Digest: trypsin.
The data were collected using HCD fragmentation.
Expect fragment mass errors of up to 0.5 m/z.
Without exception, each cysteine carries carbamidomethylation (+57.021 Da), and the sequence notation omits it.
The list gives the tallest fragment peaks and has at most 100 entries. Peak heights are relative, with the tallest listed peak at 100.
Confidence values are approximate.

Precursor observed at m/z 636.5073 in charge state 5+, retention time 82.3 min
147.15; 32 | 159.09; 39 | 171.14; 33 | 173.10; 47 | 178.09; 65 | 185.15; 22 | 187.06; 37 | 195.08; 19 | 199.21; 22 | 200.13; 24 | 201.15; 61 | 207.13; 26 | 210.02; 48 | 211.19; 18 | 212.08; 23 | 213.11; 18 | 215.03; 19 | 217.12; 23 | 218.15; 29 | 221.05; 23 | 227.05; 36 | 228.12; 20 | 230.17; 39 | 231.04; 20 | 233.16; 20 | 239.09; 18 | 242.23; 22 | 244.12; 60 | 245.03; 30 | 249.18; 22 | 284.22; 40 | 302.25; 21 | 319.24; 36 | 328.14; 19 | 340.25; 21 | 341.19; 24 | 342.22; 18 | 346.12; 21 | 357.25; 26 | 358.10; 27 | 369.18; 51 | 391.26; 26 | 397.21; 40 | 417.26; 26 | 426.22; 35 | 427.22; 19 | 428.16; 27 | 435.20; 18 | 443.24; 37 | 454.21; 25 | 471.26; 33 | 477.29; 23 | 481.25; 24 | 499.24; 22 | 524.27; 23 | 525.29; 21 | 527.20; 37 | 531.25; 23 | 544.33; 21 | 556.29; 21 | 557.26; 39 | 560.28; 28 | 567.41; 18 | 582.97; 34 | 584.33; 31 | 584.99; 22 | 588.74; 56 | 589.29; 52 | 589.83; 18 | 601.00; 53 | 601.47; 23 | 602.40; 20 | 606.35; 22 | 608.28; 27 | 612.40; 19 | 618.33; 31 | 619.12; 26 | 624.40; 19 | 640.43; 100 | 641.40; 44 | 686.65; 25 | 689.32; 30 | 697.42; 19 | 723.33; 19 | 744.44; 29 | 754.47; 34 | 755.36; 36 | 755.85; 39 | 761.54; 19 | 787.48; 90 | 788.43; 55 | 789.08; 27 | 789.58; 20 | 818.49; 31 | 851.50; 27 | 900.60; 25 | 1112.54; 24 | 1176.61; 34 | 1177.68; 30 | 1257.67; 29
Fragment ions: 147.15 y1 +K; 218.15 y2 +A; 319.24 y3 +T; 477.29 y5 +SA; 624.40 y6 +M[Oxidation]; 761.54 y7 +H; 818.49 y8 +G; 531.25 y10++ +EN; 1176.61 y11 +D; 588.74 y11++; 755.36 y14++ +FSV; 244.12 b2 +KD; 341.19 b3 +P; 171.14 b3++; 527.20 b5 +EG; 640.43 b6 +L; 787.48 b7 +F; 1257.67 b11; 200.13 y2-H2O; 302.25 y3-NH3; 606.35 y6-H2O; 499.24 a5; 612.40 a6; 641.40 b6 13C; 788.43 b7 13C; 1177.68 y11 13C
Best hit: KDPEGLFLQDNIVAEFSVDENGHM[Oxidation]SATAK (very strong, 98%)
Modifications: oxidation on M24 | Molecular formula: C137H212N36O49S | Precursor mass error: +2.4 ppm | Share of listed intensity explained: 31% | Backbone bonds with an ion: 16 of 28 | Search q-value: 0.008 | Measured neutral mass: 3177.500 Da | Order taken from the database: K1-D2, E4-G5, L8-N11, I12-E15, F16-V18, E20-N21, S25-A26